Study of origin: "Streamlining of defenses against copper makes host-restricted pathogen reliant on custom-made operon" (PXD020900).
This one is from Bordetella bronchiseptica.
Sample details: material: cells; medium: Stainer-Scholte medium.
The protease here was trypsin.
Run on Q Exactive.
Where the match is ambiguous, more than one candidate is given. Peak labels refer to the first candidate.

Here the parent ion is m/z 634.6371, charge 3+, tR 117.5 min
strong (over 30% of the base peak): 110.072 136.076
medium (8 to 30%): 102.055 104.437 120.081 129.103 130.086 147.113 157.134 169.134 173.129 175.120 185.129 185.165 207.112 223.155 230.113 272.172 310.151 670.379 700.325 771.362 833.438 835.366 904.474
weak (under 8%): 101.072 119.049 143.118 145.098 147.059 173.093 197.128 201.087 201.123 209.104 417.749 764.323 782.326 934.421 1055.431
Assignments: y1 +R at 175.120; y2 +P at 272.172; y6 at 764.323; y7 +A at 835.366; b6 at 670.379; b7 +Y at 833.438; b8 +A at 904.474; y6-CH4SO at 700.325; y7-CH4SO at 771.362; E immonium at 102.055; Y immonium at 136.076
Proposed peptide: KAVELEYAYAEDTM(+15.99)PR (confidence 90%)
Molecular formula: C83H128N20O29S; Calculated mass: 1900.8877 Da; Precursor mass error: +0.9 ppm; Share of listed intensity explained: 40%; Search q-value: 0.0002; Protein match: Ribonucleoside-diphosphate reductase subunit beta (L490_4200, A0ABR4RJ56); Position in protein: 313-328; Measured neutral mass: 1900.889 Da; Residues the ladder does not order: K1-E6, E11-M14